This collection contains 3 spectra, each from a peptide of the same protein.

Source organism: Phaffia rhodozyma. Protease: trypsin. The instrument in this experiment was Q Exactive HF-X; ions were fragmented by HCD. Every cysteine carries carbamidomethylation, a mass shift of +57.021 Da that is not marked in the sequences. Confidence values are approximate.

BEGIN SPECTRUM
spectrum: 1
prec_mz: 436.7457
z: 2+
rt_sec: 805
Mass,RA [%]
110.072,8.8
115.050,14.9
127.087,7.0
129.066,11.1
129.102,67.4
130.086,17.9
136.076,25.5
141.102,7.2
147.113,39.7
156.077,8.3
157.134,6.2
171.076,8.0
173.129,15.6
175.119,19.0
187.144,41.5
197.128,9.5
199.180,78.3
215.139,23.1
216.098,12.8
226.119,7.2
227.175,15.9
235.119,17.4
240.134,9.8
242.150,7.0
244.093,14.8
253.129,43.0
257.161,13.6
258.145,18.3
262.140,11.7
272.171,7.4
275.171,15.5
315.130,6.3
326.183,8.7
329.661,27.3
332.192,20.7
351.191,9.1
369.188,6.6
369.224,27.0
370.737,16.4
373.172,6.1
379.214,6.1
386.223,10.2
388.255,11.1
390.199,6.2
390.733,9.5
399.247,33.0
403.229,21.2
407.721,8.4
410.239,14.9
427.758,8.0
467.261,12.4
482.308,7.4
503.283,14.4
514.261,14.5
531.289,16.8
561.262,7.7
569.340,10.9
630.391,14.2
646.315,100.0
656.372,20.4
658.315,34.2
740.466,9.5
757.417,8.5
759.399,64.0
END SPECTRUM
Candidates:
* ILDQAGQK, probability 99%
Peak annotations:
| m/z | ion |
|---|---|
| 147.113 | y1 |
| 275.171 | y2 |
| 332.192 | y3 |
| 403.229 | y4 |
| 531.289 | y5 |
| 646.315 | y6 |
| 759.399 | y7 |
| 227.175 | b2 |
| 129.102 | y1-H2O |
| 130.086 | y1-NH3 |
| 257.161 | y2-H2O |
| 258.145 | y2-NH3 |
| 514.261 | y5-NH3 |
| 199.180 | a2 |
| 315.130 | int DQA |
Looks chimeric with: TNSSLPPR/2 at m/z 436.24, with y1 175.119, b2 216.098, y2 272.171, y3 369.224, y4 482.308, y5 569.340, y6 656.372

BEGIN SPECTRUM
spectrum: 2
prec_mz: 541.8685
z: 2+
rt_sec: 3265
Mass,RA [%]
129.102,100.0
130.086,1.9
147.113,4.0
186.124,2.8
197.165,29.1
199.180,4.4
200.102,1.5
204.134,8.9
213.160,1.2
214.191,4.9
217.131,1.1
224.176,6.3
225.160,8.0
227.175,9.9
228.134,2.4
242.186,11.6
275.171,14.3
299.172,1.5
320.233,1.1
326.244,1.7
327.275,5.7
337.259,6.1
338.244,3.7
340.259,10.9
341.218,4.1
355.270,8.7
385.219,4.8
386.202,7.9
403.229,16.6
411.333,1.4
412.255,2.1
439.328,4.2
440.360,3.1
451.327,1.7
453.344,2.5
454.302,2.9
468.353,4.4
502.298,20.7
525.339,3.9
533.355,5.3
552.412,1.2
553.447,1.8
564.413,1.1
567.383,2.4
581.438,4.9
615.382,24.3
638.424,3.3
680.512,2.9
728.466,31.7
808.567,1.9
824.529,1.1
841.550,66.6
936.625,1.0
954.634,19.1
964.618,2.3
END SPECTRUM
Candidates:
* KIILLVQAGK, probability 99%
Peak annotations:
| m/z | ion |
|---|---|
| 147.113 | y1 |
| 204.134 | y2 |
| 275.171 | y3 |
| 403.229 | y4 |
| 502.298 | y5 |
| 615.382 | y6 |
| 728.466 | y7 |
| 841.550 | y8 |
| 954.634 | y9 |
| 242.186 | b2 |
| 355.270 | b3 |
| 468.353 | b4 |
| 581.438 | b5 |
| 680.512 | b6 |
| 808.567 | b7 |
| 936.625 | b9 |
| 129.102 | y1-H2O |
| 130.086 | y1-NH3 |
| 186.124 | y2-H2O |
| 385.219 | y4-H2O |
| 386.202 | y4-NH3 |
| 824.529 | y8-NH3 |
| 224.176 | b2-H2O |
| 225.160 | b2-NH3 |
| 337.259 | b3-H2O |
| 338.244 | b3-NH3 |
| 451.327 | b4-NH3 |
| 564.413 | b5-NH3 |
| 214.191 | a2 |
| 327.275 | a3 |
| 440.360 | a4 |
| 553.447 | a5 |
| 533.355 | prec-NH3++ |
| 199.180 | int II-CO |
| 200.102 | int QA |
| 213.160 | int LV |
| 227.175 | int II |
| 228.134 | int VQ |
| 299.172 | int VQA |
| 326.244 | int LLV |
| 340.259 | int IIL |
| 341.218 | int LVQ |
| 412.255 | int LVQA |
| 439.328 | int ILLV |
| 453.344 | int IILL |
| 454.302 | int LLVQ |

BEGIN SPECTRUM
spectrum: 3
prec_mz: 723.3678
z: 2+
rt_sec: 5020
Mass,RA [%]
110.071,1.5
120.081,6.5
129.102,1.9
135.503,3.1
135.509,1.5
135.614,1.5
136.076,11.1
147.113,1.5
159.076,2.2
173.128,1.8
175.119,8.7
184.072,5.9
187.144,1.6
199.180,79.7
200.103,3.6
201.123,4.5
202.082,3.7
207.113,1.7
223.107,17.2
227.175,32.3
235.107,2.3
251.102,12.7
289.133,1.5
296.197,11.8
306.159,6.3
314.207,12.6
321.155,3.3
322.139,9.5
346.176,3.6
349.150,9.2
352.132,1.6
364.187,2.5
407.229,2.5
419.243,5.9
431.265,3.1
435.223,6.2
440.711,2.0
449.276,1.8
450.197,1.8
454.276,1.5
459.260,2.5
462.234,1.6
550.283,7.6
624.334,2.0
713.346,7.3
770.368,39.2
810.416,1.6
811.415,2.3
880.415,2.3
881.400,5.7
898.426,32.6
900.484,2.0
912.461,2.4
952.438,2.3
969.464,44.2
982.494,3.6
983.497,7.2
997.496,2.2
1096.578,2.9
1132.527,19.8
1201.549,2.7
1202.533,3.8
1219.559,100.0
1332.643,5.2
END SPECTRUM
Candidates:
* IISYAQGYMLMR, probability 99%
Peak annotations:
| m/z | ion |
|---|---|
| 175.119 | y1 |
| 306.159 | y2 |
| 419.243 | y3 |
| 550.283 | y4 |
| 713.346 | y5 |
| 770.368 | y6 |
| 898.426 | y7 |
| 969.464 | y8 |
| 1132.527 | y9 |
| 1219.559 | y10 |
| 1332.643 | y11 |
| 227.175 | b2 |
| 314.207 | b3 |
| 289.133 | y2-NH3 |
| 881.400 | y7-NH3 |
| 952.438 | y8-NH3 |
| 1201.549 | y10-H2O |
| 1202.533 | y10-NH3 |
| 296.197 | b3-H2O |
| 459.260 | b4-H2O |
| 199.180 | a2 |
| 173.128 | int IS-CO |
| 200.103 | int AQ |
| 201.123 | int IS |
| 207.113 | int YA-CO |
| 223.107 | int SY-CO |
| 235.107 | int YA |
| 251.102 | int SY |
| 322.139 | int SYA |
| 346.176 | int ISY-H2O |
| 349.150 | int QGY |
| 352.132 | int GYM |
| 364.187 | int ISY |
| 435.223 | int ISYA |
| 450.197 | int SYAQ |
| 136.076 | imm Y |

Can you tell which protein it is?
6-phosphogluconate dehydrogenase, decarboxylating (A0A0F7SL06).

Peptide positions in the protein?
KIILLVQAGK (69-78), ILDQAGQK (256-263), IISYAQGYMLMR (334-345).

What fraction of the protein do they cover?
They cover 30 of 492 residues (6%).